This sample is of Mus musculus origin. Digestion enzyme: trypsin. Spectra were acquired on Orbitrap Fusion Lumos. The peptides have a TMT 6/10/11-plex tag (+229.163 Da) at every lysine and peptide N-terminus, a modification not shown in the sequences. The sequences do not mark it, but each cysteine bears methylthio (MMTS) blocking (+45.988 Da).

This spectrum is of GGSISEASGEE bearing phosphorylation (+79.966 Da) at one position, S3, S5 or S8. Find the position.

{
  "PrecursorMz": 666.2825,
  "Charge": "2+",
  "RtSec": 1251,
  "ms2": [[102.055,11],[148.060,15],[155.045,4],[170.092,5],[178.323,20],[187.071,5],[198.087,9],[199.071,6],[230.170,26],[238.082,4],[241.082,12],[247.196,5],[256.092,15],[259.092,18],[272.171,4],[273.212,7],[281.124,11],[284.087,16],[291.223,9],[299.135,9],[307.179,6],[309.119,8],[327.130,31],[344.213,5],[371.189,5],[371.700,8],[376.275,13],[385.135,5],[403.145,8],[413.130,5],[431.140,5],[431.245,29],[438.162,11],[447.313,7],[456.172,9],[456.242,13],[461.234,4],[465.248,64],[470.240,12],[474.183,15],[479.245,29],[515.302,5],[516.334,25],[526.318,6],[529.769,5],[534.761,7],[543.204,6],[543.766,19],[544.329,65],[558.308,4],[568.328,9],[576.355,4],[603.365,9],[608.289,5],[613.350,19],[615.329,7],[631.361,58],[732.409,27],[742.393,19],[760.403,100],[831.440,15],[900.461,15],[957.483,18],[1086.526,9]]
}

The site is S8, and the peptide is written GGSISEAS[Phospho]GEE. Ion(s) b5 at 631.361, b6 at 760.403 and b7 at 831.440: match for S8, no match for S5. Judged by b4 at 544.329, b5 at 631.361 and b6 at 760.403, the fit is to S8 and not to S3.

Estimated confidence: 99%
Annotation:
760.40  b6
544.33  b4
631.36  b5
431.25  b3
732.41  a6
230.17  cleaved tag
516.33  a4
613.35  b5-H2O
742.39  b6-H2O
259.09  y2-H2O
957.48  b9-H3PO4
900.46  b8-H3PO4
148.06  y1
831.44  b7
474.18  y5-H3PO4
102.06  immonium E
603.37  a5
1086.53  b10-H3PO4
403.15  y4-H3PO4
526.32  b4-H2O
187.07  int GE
344.21  b2